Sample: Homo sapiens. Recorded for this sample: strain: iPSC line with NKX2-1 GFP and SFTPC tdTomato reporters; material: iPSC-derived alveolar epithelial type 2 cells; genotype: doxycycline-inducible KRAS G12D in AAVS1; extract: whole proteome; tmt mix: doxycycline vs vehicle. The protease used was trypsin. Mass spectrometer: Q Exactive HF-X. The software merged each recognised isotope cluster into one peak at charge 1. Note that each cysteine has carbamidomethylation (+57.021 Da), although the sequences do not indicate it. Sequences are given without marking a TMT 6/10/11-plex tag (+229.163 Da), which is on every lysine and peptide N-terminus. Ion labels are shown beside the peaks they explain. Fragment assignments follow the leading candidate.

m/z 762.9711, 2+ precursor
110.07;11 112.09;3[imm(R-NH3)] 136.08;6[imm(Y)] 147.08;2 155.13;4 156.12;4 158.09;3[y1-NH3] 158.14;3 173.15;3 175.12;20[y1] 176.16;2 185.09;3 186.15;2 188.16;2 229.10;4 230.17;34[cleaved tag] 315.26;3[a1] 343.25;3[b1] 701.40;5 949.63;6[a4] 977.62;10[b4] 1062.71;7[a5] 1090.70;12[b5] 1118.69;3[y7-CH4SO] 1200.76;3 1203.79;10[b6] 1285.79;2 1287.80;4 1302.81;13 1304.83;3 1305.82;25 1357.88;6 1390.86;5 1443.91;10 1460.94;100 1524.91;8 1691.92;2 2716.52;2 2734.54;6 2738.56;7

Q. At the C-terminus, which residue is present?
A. That is arginine (R).

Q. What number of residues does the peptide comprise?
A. 8 residues in total.

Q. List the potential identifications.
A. IKNYILM(ox)R - high, 99%